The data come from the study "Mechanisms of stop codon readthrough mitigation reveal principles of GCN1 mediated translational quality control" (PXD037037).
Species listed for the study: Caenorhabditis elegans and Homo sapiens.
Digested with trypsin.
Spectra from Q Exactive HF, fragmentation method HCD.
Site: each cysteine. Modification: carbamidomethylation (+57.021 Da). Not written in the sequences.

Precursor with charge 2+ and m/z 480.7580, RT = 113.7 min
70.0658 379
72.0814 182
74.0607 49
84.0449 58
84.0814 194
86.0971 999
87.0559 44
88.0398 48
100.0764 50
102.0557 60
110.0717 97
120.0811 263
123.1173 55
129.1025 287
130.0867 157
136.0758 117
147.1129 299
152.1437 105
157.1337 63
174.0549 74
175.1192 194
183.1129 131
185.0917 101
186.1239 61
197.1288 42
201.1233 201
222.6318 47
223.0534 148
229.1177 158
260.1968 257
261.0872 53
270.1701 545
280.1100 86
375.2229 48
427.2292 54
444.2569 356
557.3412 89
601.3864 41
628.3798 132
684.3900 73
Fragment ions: 70.0658 Imm-P, 84.0814 Imm-K-NH3, 86.0971 Imm-L/I, 88.0398 a1, 129.1025 y1-H2O, 130.0867 y1-NH3, 147.1129 y1, 185.0917 a2, 260.1968 y2, 375.2229 y3, 601.3864 y5
Putative peptide: DPM[+15.9949]ILDLK
Match confidence: 90%
Next best: DP[+15.9949]MILDLK (10%)
The peaks do not settle the modification site.
Modified residues: oxidation on M3
Formula: C42H73N9O14S
Calculated monoisotopic mass: 959.4998 Da
Error: +1.7 ppm
Cleavages seen: 4 of 7
From protein: CUB_2 domain-containing protein (C34H4.2, O45143)
Residues: 20-27
Protein's organism: Caenorhabditis elegans
Measured neutral mass: 959.501 Da
Order taken from the database: D1-M3